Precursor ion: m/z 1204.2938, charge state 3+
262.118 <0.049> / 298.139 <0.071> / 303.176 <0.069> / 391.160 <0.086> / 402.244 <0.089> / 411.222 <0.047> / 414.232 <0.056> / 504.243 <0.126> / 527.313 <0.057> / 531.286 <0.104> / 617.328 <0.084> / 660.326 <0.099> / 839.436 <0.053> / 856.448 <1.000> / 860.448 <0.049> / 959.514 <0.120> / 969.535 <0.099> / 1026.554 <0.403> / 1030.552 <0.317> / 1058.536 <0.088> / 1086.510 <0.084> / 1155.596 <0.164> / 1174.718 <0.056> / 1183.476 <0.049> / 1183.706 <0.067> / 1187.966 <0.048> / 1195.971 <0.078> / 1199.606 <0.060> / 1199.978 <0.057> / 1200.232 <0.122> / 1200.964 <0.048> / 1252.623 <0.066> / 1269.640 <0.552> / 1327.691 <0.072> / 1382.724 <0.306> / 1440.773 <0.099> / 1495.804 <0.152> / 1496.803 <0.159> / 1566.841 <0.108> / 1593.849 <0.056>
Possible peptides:
1. FNELIKDVAPAEISLM(ox)EQALINEGLPVEEVQR (very strong, 99%)
PTMs: oxidation on M16; Formula: C159H260N40O53S; Share of listed intensity explained: 84%; Neutral mass: 3609.860 Da
Ion assignments: 856.448 is y7+ | 1269.640 is y11+ | 1026.554 is y9+ | 1030.552 is b9+ | 1382.724 is y12+ | 1155.596 is y10+ | 1496.803 is y13+ isotope | 1495.804 is y13+ | 504.243 is b4+ | 959.514 is b8+ | 1566.841 is y14+ | 531.286 is y4+ | 660.326 is y5+ | 1440.773 is b13+ | 969.535 is y8+ | 402.244 is y3+ | 1058.536 is b19++ | 391.160 is b3+ | 617.328 is b5+ | 1327.691 is b12+ | 298.139 is int PAE | 303.176 is y2+ | 414.232 is int KDVA | 262.118 is b2+ | 860.448 is b7+ | 411.222 is int PAEI

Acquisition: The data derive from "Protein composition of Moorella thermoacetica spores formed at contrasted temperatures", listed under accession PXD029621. Organism(s): Moorella thermoacetica ATCC 39073. The sample: strain: ATCC 39073; material: spores; treatment: sporulation at 55 °C; medium: meat liver agar; extract: total spore protein extract. Enzyme used for proteolysis: trypsin. Setup: Exactive Plus, HCD.